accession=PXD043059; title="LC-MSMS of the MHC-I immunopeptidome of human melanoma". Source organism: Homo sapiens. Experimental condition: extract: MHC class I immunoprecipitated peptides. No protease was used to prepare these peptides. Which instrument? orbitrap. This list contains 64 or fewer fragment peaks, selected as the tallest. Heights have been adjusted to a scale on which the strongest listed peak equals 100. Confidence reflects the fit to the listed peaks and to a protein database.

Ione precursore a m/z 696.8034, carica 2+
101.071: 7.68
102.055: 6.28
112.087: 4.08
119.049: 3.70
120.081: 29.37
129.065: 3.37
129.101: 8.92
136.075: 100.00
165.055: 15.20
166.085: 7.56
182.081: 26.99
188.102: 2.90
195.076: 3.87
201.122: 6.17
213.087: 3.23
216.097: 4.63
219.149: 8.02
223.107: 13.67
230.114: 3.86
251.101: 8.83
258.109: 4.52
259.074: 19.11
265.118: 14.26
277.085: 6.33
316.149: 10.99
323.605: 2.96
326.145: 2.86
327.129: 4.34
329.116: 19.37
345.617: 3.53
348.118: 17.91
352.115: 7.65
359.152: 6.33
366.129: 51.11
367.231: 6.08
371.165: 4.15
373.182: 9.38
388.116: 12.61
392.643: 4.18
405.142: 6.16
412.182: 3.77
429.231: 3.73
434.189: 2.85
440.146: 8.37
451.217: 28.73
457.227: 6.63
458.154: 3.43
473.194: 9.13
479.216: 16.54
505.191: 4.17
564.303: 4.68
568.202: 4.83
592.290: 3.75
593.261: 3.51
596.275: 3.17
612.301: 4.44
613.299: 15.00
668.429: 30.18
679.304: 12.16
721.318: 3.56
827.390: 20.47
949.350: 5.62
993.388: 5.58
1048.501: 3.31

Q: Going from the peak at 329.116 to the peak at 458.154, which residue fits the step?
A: A residue mass of 129.043, that of glutamate (E), matches the observed gap of 129.038.

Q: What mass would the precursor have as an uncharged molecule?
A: From (m/z − 1.00728) × 2 we get 1391.592 Da.

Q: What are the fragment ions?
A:
- 101.071: immonium Q
- 102.055: immonium E
- 136.075: immonium Y
- 182.081: y1
- 223.107: a2
- 251.101: b2
- 265.118: y2-CH4SO
- 316.149: internal-SDI
- 329.116: y2
- 348.118: b3-H2O
- 366.129: b3
- 405.142: internal-QEM(+15.99)
- 429.231: internal-SDII
- 440.146: y3-H2O
- 451.217: a4
- 458.154: y3
- 479.216: b4
- 564.303: a5
- 568.202: y4-H2O
- 592.290: b5

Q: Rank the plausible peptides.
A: YSDIINTQEM(+15.99)Y [0.99]

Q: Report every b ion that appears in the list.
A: b2, b3, b4 and b5.